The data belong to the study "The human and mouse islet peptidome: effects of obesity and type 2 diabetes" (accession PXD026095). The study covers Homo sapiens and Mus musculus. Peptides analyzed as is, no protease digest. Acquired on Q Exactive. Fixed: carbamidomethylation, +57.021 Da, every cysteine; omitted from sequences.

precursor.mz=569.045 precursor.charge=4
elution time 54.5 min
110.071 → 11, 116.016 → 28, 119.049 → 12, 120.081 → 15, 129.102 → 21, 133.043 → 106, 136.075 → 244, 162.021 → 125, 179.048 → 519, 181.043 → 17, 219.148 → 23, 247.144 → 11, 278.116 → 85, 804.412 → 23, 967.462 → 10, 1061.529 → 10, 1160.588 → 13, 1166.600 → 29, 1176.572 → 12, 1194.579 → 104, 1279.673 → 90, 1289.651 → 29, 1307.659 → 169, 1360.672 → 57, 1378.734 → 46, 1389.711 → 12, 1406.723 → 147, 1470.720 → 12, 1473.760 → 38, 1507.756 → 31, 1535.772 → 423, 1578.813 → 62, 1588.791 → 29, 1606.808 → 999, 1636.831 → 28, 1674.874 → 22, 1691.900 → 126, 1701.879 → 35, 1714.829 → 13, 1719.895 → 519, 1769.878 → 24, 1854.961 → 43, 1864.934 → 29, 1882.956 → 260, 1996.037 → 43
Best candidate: FVKQHLCGSHLVEALYLVC [firm, 99%]
Mods: only the fixed ones; Cleavages seen: 10 of 18; From protein: Insulin-2 (Ins2, P01326); Residues the ladder does not order: F1-V2, K3-H10
Annotated peaks: {"H immonium": 110.071, "F immonium": 120.081, "C(cam) immonium": 133.043, "Y immonium": 136.075, "y1+": 179.048, "a2+": 219.148, "b2+": 247.144, "y2+": 278.116, "b10-H2O+": 1176.572, "b10+": 1194.579, "a11+": 1279.673, "b11-H2O+": 1289.651, "b11+": 1307.659, "a12+": 1378.734, "b12-NH3+": 1389.711, "b12+": 1406.723, "b13+": 1535.772, "a14+": 1578.813, "b14-H2O+": 1588.791, "b14+": 1606.808, "a15+": 1691.900, "b15-H2O+": 1701.879, "b15+": 1719.895, "a16+": 1854.961, "b16-H2O+": 1864.934, "b16+": 1882.956, "b17+": 1996.037}